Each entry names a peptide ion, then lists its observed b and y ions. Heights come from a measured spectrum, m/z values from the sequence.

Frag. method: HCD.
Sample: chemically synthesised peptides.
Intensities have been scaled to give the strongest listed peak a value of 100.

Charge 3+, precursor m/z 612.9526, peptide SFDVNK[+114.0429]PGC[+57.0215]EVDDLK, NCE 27
147.113	6	y1
235.108	23	b2
260.197	17	y2
350.135	27	b3
375.224	3	y3
403.196	1	b6^2
439.700	1	y7^2
449.203	4	b4
490.251	7	y4
516.737	31	y9^2
563.246	2	b5
589.319	8	y5
637.806	21	y10^2
694.827	19	y11^2
718.362	10	y6
744.362	10	y12^2
801.875	33	y13^2
805.384	9	b6
875.409	3	y14^2
878.392	4	y7
935.414	12	y8
959.458	1	b8
1032.467	100	y9
1274.604	3	y10
1388.647	1	y11

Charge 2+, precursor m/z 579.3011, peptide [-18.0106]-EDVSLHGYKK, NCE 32
147.113	100	y1
227.066	5	b2
275.208	29	y2
316.679	19	y5^2
326.135	26	b3
373.221	13	y6^2
413.167	51	b4
416.737	48	y7^2
438.271	13	y3
466.272	36	y8^2
495.293	82	y4
506.248	2	b9^2
523.785	3	y9^2
526.251	2	b5
632.352	76	y5
663.310	36	b6
720.331	30	b7
745.436	17	y6
832.468	24	y7
883.394	24	b8
931.536	1	y8
1011.489	23	b9

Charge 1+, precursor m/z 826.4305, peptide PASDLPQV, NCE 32
169.097	9	b2
246.145	9	y2
256.129	8	b3
343.198	100	y3
371.156	74	b4
484.240	34	b5
581.293	18	b6
709.352	23	b7

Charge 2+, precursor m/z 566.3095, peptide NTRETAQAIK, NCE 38
147.113	70	y1
216.098	4	b2
260.197	25	y2
331.234	10	y3
337.167	4	b6^2
372.199	5	b3
401.196	10	b7^2
436.715	7	b8^2
501.242	4	b4
602.289	11	b5
673.326	40	b6
760.420	3	y7
801.385	66	b7
872.422	100	b8
985.506	13	b9

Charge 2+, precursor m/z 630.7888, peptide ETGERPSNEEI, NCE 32
132.102	65	y1
231.098	24	b2
261.145	8	y2
288.119	2	b3
436.199	7	b8^2
500.720	14	b9^2
565.241	9	b10^2
573.263	35	b5
670.315	5	b6
688.315	12	y6
757.348	11	b7
844.416	17	y7
871.390	47	b8
973.458	22	y8
1000.433	100	b9
1030.480	73	y9
1129.476	64	b10
1131.528	9	y10